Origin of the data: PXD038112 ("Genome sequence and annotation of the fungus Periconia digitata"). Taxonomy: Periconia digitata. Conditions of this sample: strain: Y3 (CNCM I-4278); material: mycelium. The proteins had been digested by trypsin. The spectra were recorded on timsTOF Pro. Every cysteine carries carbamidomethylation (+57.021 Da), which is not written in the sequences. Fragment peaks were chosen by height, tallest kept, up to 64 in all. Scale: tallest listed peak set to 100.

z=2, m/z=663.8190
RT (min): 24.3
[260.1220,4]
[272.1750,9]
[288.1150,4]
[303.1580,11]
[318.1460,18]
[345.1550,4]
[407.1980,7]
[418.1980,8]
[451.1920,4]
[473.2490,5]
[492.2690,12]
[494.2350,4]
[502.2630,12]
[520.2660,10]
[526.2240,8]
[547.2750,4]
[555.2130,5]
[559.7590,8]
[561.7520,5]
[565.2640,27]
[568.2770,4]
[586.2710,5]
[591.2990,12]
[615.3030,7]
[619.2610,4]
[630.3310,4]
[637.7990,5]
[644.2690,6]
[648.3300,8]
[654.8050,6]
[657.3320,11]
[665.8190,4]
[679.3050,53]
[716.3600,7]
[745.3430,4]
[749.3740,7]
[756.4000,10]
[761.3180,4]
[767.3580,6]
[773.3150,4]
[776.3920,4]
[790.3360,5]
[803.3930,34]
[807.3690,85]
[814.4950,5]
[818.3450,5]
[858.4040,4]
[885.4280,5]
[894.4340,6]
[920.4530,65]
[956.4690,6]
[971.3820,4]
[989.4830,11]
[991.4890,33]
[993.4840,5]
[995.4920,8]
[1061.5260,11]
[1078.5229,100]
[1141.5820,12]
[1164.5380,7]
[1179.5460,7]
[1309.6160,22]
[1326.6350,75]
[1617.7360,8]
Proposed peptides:
1. FTSALQNFDQR 99%
Modifications: none; Bond coverage: 7 of 10; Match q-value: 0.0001; Source protein: RRM domain-containing protein (PDIGIT_LOCUS13774, A0A9W4XR55); Position in protein: 141-151; Measured neutral mass: 1325.623 Da
Fragment annotation: 260.1220 [int TSA] | 318.1460 [b3-H2O] | 418.1980 [y3] | 502.2630 [b5-H2O] | 520.2660 [b5] | 565.2640 [y4] | 648.3300 [b6] | 679.3050 [y5] | 745.3430 [b7-NH3] | 790.3360 [y6-NH3] | 807.3690 [y6] | 920.4530 [y7] | 991.4890 [y8] | 1078.5229 [y9] | 1326.6350 [prec]